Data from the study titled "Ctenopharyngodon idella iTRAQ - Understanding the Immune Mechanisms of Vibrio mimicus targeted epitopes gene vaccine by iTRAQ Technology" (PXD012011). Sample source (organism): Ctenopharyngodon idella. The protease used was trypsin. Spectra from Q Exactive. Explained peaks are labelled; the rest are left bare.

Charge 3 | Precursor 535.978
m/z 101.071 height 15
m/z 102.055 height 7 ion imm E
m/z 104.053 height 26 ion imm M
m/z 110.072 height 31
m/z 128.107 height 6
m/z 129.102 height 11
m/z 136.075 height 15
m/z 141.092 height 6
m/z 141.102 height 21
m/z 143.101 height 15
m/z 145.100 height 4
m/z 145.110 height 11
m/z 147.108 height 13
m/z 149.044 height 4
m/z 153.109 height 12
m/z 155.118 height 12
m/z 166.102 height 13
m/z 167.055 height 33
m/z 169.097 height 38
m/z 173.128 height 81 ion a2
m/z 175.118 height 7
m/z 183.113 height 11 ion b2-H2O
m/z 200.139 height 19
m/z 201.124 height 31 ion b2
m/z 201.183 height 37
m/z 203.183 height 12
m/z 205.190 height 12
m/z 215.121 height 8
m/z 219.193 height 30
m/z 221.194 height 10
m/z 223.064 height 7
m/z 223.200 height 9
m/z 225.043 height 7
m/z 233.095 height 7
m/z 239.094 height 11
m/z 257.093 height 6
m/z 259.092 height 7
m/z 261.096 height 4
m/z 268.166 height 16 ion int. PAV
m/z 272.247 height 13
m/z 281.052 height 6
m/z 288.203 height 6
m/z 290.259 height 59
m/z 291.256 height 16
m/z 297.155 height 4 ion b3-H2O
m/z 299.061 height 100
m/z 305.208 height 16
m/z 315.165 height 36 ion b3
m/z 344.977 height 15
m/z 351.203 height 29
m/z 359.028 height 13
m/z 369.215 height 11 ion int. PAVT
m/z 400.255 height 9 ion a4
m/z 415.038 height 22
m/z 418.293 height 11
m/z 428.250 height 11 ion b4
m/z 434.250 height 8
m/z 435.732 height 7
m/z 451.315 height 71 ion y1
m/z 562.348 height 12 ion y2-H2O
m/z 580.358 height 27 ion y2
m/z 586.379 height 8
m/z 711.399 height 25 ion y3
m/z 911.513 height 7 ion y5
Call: TVNIPAVTVMEK(itraq8) (prob. 99%)
Formula: C64[13C]7H124N17[15N]O21S
Monoisotopic mass: 1604.9114 Da
Protein's organism: Ctenopharyngodon idella
Neutral mass: 1604.912 Da